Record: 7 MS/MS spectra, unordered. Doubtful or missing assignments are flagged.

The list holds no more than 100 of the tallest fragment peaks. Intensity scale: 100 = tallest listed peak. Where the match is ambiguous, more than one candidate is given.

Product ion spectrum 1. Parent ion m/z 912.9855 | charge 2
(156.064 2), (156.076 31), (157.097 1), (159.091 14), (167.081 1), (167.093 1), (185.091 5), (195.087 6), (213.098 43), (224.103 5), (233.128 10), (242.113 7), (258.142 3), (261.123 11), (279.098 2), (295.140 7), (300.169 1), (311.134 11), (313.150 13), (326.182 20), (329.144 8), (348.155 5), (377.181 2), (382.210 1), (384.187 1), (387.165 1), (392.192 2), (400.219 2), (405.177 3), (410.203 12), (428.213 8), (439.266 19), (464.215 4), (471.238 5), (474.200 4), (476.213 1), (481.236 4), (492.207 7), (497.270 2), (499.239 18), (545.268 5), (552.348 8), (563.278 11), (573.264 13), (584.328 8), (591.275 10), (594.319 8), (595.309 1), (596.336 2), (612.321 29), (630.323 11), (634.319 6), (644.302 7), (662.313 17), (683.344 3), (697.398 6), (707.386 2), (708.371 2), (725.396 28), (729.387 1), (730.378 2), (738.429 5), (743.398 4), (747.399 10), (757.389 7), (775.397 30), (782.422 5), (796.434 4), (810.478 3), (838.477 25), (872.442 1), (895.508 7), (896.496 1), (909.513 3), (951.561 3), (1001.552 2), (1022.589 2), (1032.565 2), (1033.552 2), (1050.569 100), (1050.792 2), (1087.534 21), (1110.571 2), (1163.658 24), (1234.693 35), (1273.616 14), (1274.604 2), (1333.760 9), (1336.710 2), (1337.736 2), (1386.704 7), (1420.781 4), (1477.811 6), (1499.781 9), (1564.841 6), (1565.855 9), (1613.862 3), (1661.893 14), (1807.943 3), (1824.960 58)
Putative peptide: YPSGSVALPSQWLLIGH, 99%
Share of listed intensity explained: 77% | Neutral mass: 1823.956 Da
Peak assignments: 1050.569 y9, 1824.960 prec, 213.098 y2, 1234.693 y11, 156.076 y1, 775.397 b8, 725.396 int PSQWLL, 1163.658 y10, 1087.534 b11, 326.182 y3, 439.266 y4, 662.313 b7, 1273.616 b12, 159.091 immonium W, 1661.893 y16, 313.150 int PSQ, 573.264 b6-18, 261.123 b2, 563.278 a6, 591.275 b6, 747.399 a8, 233.128 a2, 1499.781 b14, 1565.855 y15 M+1, 1333.760 y12, 428.213 int PSGSV, 329.144 int PSGS, 552.348 y5, 295.140 int PSQ-18, 242.113 int PSG, 644.302 b7-18, 757.389 b8-18, 492.207 b5, 1386.704 b13, 1564.841 y15, 634.319 a7, 1477.811 y14, 195.087 y2-18, 738.429 y6, 185.091 int PS, 348.155 b3, 224.103 int PSG-18, 464.215 a5, 474.200 b5-18, 1420.781 y13, 405.177 b4, 258.142 int SVA, 1032.565 y9-18, 1033.552 y9-17, 377.181 a4, 157.097 int PS-28, 872.442 b9, 300.169 int WL, 167.081 int PS-18, 387.165 b4-18

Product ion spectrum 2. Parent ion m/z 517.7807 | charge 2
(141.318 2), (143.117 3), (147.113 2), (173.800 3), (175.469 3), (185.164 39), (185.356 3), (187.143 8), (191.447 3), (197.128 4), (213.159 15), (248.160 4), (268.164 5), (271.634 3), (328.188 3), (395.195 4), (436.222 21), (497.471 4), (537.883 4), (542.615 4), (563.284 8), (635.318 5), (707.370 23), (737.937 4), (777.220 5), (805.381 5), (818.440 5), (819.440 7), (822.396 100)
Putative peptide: IVDTGIGMTK, 50% / LVDTGIGMTK, 50%
The sequence fits with Ile and with Leu.
Neutral mass: 1033.547 Da
Peak assignments (top candidate): 822.396 y8, 185.164 a2, 707.370 y7, 436.222 y4, 213.159 b2, 805.381 y8-17, 248.160 y2, 328.188 b3, 147.113 y1

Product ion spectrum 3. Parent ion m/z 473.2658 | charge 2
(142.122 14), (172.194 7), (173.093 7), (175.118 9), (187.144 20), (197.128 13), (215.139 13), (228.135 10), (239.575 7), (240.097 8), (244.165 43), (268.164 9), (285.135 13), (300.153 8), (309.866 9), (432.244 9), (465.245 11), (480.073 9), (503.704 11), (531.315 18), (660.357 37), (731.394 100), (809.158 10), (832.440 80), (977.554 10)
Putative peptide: ITAEVTSPK, 99%
Share of listed intensity explained: 74% | Neutral mass: 944.517 Da
Peak assignments: 731.394 y7, 832.440 y8, 244.165 y2, 660.357 y6, 187.144 a2, 531.315 y5, 197.128 b2-18, 215.139 b2, 268.164 b3-18, 432.244 y4, 300.153 int AEV, 173.093 int TA

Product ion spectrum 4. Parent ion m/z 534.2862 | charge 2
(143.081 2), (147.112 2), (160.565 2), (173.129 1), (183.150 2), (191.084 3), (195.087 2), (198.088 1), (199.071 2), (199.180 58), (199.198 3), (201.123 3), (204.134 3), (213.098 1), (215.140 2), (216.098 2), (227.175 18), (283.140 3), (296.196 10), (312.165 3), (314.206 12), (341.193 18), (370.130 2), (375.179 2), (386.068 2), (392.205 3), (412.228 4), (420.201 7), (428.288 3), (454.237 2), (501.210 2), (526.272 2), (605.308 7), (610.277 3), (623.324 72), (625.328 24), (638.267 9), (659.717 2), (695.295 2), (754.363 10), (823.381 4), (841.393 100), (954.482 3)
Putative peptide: LISMPNAHGK, 99%
Share of listed intensity explained: 80% | Neutral mass: 1066.558 Da
Peak assignments: 841.393 y8, 623.324 y6, 199.180 a2, 341.193 y3, 227.175 b2, 314.206 b3, 296.196 b3-18, 754.363 y7, 420.201 int PNAH, 412.228 y4, 823.381 y8-18, 954.482 y9, 312.165 y6(2+), 204.134 y2, 201.123 int IS, 283.140 int PNA, 195.087 int HG, 526.272 y5, 147.112 y1, 173.129 int IS-28

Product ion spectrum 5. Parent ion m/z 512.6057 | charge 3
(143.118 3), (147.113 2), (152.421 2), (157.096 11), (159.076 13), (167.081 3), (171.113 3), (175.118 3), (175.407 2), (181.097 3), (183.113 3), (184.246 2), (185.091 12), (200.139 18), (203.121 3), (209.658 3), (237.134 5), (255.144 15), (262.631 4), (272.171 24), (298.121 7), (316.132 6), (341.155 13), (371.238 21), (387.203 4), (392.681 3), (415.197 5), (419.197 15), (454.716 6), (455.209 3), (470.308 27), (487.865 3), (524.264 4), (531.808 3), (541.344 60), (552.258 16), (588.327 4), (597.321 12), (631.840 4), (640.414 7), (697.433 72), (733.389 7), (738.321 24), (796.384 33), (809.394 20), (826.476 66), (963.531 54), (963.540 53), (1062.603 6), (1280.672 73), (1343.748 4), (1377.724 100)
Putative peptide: ASPSMVHEGVAVVPR, 99%
Share of listed intensity explained: 73% | Neutral mass: 1534.795 Da
Peak assignments: 1377.724 y13, 1280.672 y12, 697.433 y7, 826.476 y8, 541.344 y5, 963.540 y9, 470.308 y4, 272.171 y2, 371.238 y3, 552.258 int PSMVH, 255.144 y2-17, 159.076 b2, 597.321 y11(2+), 185.091 int SP, 157.096 int GV, 298.121 int PSM-18, 640.414 y6, 316.132 int PSM, 1062.603 y10, 415.197 int PSMV, 237.134 int VH, 631.840 y12-18(2+), 167.081 int SP-18, 531.808 y10(2+), 175.118 y1, 455.209 int SMVH, 171.113 int VA, 143.118 int VA-28

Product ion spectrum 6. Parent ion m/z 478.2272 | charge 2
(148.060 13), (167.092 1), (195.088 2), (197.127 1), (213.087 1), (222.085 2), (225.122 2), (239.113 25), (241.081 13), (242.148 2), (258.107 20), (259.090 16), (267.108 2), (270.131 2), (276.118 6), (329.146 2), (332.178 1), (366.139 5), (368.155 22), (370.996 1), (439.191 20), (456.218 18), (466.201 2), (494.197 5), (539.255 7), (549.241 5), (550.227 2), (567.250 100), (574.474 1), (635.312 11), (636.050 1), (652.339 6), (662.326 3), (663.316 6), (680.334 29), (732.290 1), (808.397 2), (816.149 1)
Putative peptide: THEAQIQE, 99%
Share of listed intensity explained: 78% | Neutral mass: 954.440 Da
Peak assignments: 567.250 b5, 680.334 b6, 239.113 b2, 368.155 b3, 258.107 y2-18, 439.191 b4, 259.090 y2-17, 148.060 y1, 539.255 a5, 276.118 y2, 652.339 a6, 549.241 b5-18, 662.326 b6-18, 808.397 b7, 242.148 int QI, 466.201 int HEAQ, 329.146 int EAQ, 267.108 int HE, 550.227 b5-17

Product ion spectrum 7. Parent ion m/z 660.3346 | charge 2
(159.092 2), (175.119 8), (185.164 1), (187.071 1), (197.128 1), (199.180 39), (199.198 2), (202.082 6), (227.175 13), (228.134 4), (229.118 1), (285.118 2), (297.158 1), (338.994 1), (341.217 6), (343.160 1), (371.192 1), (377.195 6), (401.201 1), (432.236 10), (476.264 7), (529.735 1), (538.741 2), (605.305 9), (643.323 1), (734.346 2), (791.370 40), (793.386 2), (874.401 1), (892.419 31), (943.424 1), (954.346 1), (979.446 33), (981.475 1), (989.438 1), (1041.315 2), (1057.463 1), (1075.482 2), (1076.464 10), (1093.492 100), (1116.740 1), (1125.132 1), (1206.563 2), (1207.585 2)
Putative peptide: LINSTGEEVAMR, 99%
Share of listed intensity explained: 88% | Neutral mass: 1318.655 Da
Peak assignments: 1093.492 y10, 791.370 y7, 199.180 a2, 979.446 y9, 892.419 y8, 227.175 b2, 1076.464 y10-17, 605.305 y5, 175.119 y1, 476.264 y4, 202.082 int NS, 377.195 y3, 341.217 b3, 228.134 int IN, 1075.482 y10-18, 734.346 y6, 1206.563 y11, 538.741 y10-17(2+), 874.401 y8-18, 229.118 int EV, 187.071 int GE

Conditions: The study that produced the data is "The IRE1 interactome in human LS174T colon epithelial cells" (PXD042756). The biological material was derived from Homo sapiens. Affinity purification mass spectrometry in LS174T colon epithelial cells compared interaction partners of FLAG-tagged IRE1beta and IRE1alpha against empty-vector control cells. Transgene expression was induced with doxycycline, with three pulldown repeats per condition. The sample was digested using trypsin. The instrument was Q Exactive. Where isotope peaks gave a fragment's charge, it was converted to its singly charged m/z.